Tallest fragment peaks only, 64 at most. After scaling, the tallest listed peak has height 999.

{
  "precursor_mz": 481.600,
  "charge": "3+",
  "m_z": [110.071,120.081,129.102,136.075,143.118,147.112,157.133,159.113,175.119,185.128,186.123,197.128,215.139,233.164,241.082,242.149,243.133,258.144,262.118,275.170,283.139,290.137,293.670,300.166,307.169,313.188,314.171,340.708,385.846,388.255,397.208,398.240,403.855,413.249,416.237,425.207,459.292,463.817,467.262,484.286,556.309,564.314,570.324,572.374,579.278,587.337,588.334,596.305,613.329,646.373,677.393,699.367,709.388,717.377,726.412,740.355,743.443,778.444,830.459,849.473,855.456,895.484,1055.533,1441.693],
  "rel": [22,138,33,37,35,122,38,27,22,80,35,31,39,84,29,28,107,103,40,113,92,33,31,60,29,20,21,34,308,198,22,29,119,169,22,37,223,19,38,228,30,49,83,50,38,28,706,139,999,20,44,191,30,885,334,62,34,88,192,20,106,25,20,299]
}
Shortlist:
- (cam)-NKLAELEEALQK: 65%
- NK(cam)LAELEEALQK: 10%
Measured neutral mass: 1441.778 Da
Marked peaks, assuming the first:
613.329  b5
717.377  y6
588.334  y5
726.412  b6
484.286  b4
459.292  y4
388.255  y3
830.459  y7
699.367  y6-H2O
413.249  b3
596.305  b5-NH3
147.112  y1
275.170  y2
243.133  int EL
855.456  b7
258.144  y2-NH3
283.139  b2-NH3
570.324  y5-H2O
185.128  int LA
300.166  b2
215.139  int EL-CO
157.133  int LA-CO
467.262  b4-NH3
129.102  y1-H2O
709.388  b6-NH3
307.169  b5++
242.149  int LQ
314.171  int LAE
313.188  int ALQ
1055.533  b9

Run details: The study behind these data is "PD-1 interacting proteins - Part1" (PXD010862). Source species: Mus musculus. Conditions of this sample: material: CD4+ effector T cells; extract: Strep-Tactin affinity purification of PD-1 complexes. Protease used: trypsin. The measurements were made on Orbitrap Fusion Lumos. Peaks come from MaxQuant's processed lists, in which most multiply charged fragments are given as 1+.